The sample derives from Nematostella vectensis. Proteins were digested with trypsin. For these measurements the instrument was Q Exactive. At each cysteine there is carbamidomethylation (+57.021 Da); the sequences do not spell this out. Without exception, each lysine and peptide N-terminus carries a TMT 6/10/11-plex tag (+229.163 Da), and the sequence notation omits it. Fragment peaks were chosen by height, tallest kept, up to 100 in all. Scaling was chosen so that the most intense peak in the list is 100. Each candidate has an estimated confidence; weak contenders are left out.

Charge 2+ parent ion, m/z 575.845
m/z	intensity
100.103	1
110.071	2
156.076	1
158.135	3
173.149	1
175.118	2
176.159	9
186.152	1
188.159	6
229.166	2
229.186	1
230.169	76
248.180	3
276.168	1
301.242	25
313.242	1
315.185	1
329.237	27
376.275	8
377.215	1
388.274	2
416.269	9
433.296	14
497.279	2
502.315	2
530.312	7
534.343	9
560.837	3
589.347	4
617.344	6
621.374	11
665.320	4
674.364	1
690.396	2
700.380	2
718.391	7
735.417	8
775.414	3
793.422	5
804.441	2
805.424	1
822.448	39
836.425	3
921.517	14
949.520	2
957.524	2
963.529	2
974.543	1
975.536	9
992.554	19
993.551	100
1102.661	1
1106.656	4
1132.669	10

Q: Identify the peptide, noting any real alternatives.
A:
1. VSNSTGK | high

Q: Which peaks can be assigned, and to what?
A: 230.17 cleaved tag, 822.45 y6, 329.24 b1, 301.24 a1, 433.30 y2, 621.37 y4, 416.27 b2, 534.34 y3, 735.42 y5, 376.28 y1, 718.39 b5, 530.31 b3, 617.34 b4, 589.35 a4, 775.41 b6, 690.40 a5, 502.32 a3, 804.44 y6-H2O, 388.27 a2, 700.38 b5-H2O, 805.42 y6-NH3

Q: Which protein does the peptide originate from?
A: Peptidyl-prolyl cis-trans isomerase (NEMVEDRAFT_v1g170242, A7SG38), residues 12 to 18.